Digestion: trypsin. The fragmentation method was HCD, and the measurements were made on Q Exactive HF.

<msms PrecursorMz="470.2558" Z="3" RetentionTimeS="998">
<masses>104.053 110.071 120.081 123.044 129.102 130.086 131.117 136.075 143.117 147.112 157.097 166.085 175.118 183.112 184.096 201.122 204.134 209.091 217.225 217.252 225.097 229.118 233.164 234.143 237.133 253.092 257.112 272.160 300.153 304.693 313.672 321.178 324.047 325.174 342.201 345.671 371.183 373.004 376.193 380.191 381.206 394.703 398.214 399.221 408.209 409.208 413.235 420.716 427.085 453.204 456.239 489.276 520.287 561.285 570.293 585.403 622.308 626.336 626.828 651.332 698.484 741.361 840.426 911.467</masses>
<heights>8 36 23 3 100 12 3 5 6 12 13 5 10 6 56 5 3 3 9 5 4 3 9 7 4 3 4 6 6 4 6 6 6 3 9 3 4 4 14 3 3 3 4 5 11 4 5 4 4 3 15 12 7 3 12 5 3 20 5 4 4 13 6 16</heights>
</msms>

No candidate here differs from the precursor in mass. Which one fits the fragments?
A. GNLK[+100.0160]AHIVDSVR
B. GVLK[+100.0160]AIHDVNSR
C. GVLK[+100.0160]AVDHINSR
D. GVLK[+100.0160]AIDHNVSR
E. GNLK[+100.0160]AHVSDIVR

C - GVLK[+100.0160]AVDHINSR.

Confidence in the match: 99%
Matched peaks:
- 175.118: y1
- 376.193: y3
- 489.276: y4
- 626.336: y5
- 313.672: y5++
- 741.361: y6
- 371.183: y6++
- 840.426: y7
- 420.716: y7++
- 911.467: y8
- 456.239: y8++
- 570.293: y9++
- 626.828: y10++
- 157.097: b2
- 561.285: y9-H2O++
- 129.102: a2
- 225.097: DH-CO internal
- 253.092: DH internal
- 272.160: K[+100.0160]A-CO internal
- 300.153: K[+100.0160]A internal
- 342.201: LK[+100.0160] internal
- 399.221: K[+100.0160]AV internal
- 413.235: LK[+100.0160]A internal
- 110.071: immonium H